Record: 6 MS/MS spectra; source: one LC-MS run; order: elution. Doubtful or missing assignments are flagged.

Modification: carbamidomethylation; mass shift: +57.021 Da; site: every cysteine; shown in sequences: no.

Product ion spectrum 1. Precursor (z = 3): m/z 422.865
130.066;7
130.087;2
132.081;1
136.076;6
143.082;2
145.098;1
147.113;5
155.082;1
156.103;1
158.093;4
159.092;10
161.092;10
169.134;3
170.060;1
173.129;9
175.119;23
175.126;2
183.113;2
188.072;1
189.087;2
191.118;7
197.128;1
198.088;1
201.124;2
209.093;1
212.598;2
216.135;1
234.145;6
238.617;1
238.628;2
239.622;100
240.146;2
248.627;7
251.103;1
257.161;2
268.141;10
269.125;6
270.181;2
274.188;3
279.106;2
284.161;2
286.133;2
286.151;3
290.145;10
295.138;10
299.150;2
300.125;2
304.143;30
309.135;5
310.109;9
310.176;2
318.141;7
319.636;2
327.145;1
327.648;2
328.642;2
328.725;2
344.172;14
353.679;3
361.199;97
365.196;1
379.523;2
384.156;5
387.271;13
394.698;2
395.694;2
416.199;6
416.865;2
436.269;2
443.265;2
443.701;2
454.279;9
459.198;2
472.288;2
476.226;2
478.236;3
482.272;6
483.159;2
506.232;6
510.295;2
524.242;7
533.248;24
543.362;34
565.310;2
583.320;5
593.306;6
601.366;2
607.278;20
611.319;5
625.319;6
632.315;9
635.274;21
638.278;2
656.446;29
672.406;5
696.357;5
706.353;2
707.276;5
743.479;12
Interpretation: ERPVEVGDWR with an aluminium ion in place of three protons (+23.958 Da) (unlocalised)
ID confidence: 90%
What each peak is: 158.093 is y_1-NH3, 159.092 is immonium W, 175.119 is y_1, 238.617 is y_3²⁺, 309.135 is b_5-H2O²⁺, 310.109 is b_2, 318.141 is b_5²⁺, 344.172 is y_2-NH3, 361.199 is y_2, 416.865 is prec-H2O³⁺, 459.198 is y_3-NH3, 476.226 is y_3, 478.236 is a_4, 482.272 is internal RPVE, 506.232 is b_4, 533.248 is y_4, 607.278 is a_5, 632.315 is y_5, 635.274 is b_5

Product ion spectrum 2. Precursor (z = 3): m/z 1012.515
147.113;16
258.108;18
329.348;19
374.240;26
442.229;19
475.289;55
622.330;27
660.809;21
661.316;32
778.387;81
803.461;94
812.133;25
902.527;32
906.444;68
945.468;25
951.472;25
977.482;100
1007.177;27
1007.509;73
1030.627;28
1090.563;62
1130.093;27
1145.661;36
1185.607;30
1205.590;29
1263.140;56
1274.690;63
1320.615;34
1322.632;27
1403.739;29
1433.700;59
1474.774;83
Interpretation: ALQEAHQQALDDLQAEEDKVNTLTK[Formyl]AK
ID confidence: 90%
What each peak is: 147.113 is y_1, 258.108 is internal QE, 374.240 is y_3, 442.229 is b_4, 475.289 is y_4, 660.809 is b_12²⁺, 661.316 is b_12²⁺ isotope, 778.387 is b_7, 803.461 is y_7, 902.527 is y_8, 906.444 is b_8, 977.482 is b_9, 1030.627 is y_9, 1090.563 is b_10, 1145.661 is y_10, 1205.590 is b_11, 1274.690 is y_11, 1320.615 is b_12, 1322.632 is b_24-H2O²⁺, 1403.739 is y_12, 1433.700 is b_13, 1474.774 is y_13

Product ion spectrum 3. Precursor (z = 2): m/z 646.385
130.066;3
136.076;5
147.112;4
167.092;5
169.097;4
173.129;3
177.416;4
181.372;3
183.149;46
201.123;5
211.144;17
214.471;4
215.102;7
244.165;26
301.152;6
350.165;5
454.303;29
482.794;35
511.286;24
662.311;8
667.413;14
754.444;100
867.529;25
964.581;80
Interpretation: VDIPISGK[Formyl]PLPK
ID confidence: 90%
What each peak is: 147.112 is y_1, 173.129 is internal IS-CO, 183.149 is internal IP-CO, 201.123 is internal IS, 211.144 is internal IP, 215.102 is b_2, 244.165 is y_2, 301.152 is internal SGK[Formyl], 454.303 is y_4, 482.794 is y_9²⁺, 511.286 is internal PISGK[Formyl], 667.413 is y_6, 754.444 is y_7, 867.529 is y_8, 964.581 is y_9

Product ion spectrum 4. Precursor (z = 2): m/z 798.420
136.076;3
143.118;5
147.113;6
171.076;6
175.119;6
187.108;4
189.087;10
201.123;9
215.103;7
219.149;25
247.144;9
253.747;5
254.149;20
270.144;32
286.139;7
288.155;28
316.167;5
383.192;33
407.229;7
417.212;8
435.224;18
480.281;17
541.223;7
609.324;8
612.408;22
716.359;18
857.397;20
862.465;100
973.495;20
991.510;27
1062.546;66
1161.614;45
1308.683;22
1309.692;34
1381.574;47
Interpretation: TSVFVAEPK[Formyl]ESFVK
ID confidence: 90%
What each peak is: 147.113 is y_1, 171.076 is b_2-H2O, 187.108 is internal SV, 189.087 is b_2, 219.149 is internal VF-CO, 247.144 is internal VF, 254.149 is internal PK[Formyl], 270.144 is b_3-H2O, 286.139 is internal K[Formyl]E, 288.155 is b_3, 383.192 is internal EPK[Formyl], 407.229 is a_4, 417.212 is b_4-H2O, 435.224 is b_4, 480.281 is y_4, 609.324 is y_5, 716.359 is b_7-H2O, 862.465 is y_7, 973.495 is y_8-H2O, 991.510 is y_8, 1062.546 is y_9, 1161.614 is y_10, 1308.683 is y_11, 1309.692 is y_11 isotope

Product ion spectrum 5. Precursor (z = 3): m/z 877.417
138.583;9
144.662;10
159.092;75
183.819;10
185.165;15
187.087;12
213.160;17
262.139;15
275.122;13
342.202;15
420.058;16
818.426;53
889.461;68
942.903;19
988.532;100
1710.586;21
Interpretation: VLEYCFEGTEDWIVANTDLIDK
ID confidence: 90%
What each peak is: 159.092 is immonium W, 185.165 is a_2, 213.160 is b_2, 262.139 is y_2, 342.202 is b_3, 818.426 is y_7, 889.461 is y_8, 988.532 is y_9

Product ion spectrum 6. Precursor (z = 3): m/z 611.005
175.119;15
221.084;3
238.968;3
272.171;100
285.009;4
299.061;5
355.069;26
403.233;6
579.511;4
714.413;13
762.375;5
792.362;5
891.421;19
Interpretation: [Formyl]-FKVPDFELLLLTDPR
ID confidence: 35%
What each peak is: 175.119 is y_1, 272.171 is y_2, 403.233 is b_3, 714.413 is y_6, 762.375 is b_6, 891.421 is b_7

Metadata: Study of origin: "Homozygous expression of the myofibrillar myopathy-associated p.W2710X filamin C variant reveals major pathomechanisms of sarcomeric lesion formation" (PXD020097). The material is from Mus musculus. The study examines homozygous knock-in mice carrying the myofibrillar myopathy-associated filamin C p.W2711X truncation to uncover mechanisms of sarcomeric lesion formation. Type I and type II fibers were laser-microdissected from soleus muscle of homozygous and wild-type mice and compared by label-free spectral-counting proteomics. Digestion protease: trypsin. Instrument for these spectra: Q Exactive.